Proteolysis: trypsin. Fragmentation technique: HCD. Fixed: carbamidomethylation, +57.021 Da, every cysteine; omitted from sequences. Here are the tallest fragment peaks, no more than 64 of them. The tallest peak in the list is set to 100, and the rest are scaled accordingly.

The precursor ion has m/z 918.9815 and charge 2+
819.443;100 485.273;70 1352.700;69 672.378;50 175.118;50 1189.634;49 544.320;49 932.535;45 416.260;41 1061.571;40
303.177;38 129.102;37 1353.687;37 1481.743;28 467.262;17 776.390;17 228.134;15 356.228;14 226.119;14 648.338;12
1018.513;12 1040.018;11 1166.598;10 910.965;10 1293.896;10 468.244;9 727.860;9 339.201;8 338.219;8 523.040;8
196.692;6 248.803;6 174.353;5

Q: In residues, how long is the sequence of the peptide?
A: The peptide has 14 residues.

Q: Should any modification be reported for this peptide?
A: No reportable modification.

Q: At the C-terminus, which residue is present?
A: Arginine (R).

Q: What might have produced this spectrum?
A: LNKEYQEIFQQLQR (0.99)

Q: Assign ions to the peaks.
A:
175.118: y1
303.177: y2
416.260: y3
544.320: y4
672.378: y5
819.443: y6
932.535: y7
1061.571: y8
1189.634: y9
1352.700: y10
1481.743: y11
228.134: b2
356.228: b3
485.273: b4
648.338: b5
776.390: b6
1018.513: b8
338.219: b3-H2O
339.201: b3-NH3
467.262: b4-H2O
468.244: b4-NH3

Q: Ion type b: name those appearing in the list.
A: b2, b3, b4, b5, b6 and b8.

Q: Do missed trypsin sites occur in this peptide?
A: 1 missed, following K3.

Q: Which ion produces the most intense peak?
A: The ion y6 accounts for m/z 819.443: the last 6 residues (FQQLQR), charge 1+.